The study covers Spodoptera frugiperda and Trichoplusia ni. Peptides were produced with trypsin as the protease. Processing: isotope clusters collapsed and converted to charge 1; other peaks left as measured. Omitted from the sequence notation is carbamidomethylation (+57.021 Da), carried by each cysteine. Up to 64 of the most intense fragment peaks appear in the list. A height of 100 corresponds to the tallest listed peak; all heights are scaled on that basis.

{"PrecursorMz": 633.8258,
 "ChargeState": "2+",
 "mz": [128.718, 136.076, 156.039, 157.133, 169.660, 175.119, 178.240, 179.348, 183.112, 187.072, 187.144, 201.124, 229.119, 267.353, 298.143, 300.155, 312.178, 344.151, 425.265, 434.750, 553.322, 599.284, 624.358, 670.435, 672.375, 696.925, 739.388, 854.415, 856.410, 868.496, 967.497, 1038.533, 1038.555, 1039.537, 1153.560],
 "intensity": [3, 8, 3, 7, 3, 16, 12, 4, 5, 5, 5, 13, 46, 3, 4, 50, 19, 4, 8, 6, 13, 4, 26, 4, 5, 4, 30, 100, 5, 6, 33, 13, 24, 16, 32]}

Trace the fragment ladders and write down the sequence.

Neutral precursor mass: 1265.637 Da, from m/z 633.8258 at charge 2+.

Take water plus a proton (19.018) as the start and read the y series from the C-terminus:
y1 175.119: +156.101 = R
y2 312.178: +137.059 = H
y3 425.265: +113.087 = L/I
y4 553.322: +128.057 = Q
y5 624.358: +71.036 = A
y6 739.388: +115.030 = D
y7 854.415: +115.027 = D
y8 967.497: +113.082 = L/I
y9 1038.533: +71.036 = A
y10 1153.560: +115.027 = D
End of the y ladder to MH+: 113.08 = L/I

The b-ion series, read from the N-terminus, with a start of 1.007 (one proton):
b2 229.119: +228.112 = a gap consistent with D + L/I, or E + V, or M + P
b3 300.155: +71.036 = A

IDALDDAQLHR matches; calculated mass 1265.636 Da. The masses do not tell L from I, so that choice is not read from the ladders.

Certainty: 0.99
Peaks accounted for:
175.119 → y1
312.178 → y2
425.265 → y3
553.322 → y4
624.358 → y5
739.388 → y6
854.415 → y7
967.497 → y8
1038.533 → y9
1153.560 → y10
229.119 → b2
300.155 → b3
201.124 → a2
187.072 → DA internal
1039.537 → y9 isotope